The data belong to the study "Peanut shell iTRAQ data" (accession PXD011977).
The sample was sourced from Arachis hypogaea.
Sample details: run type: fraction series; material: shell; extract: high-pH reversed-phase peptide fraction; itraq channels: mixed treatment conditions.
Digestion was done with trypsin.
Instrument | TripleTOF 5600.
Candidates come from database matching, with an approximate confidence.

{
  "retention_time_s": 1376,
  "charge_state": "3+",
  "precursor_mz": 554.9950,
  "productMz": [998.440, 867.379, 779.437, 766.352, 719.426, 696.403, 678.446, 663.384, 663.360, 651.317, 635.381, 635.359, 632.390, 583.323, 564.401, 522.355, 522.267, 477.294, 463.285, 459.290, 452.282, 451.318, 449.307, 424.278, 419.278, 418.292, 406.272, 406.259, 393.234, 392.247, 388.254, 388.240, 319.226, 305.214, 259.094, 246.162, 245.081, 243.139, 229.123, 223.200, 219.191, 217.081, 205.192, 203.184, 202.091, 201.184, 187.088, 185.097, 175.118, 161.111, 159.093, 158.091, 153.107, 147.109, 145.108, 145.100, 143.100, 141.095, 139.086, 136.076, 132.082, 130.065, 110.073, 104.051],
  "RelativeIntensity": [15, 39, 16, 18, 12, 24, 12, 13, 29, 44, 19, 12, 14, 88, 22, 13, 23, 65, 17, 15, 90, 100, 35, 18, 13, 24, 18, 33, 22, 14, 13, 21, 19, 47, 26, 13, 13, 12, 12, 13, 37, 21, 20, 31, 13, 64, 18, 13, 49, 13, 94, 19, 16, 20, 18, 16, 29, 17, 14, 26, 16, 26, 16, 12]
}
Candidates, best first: {"[iTRAQ8plex]-FMITTSNIK[iTRAQ8plex]": "99%"}
PTMs: an iTRAQ 8-plex tag on the N-terminus and an iTRAQ 8-plex tag on K9; Error: -0.3 ppm; Share of listed intensity explained: 24%; Cleavages seen: 6 of 8; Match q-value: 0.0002; Neutral mass: 1661.963 Da; Residues the ladder does not order: T4-S6
Fragment matches:
  104.051 immonium M
  305.214 tag ion
  451.318 y1
  452.282 b1
  564.401 y2
  583.323 b2
  678.446 y3
  696.403 b3
  779.437 b4-H2O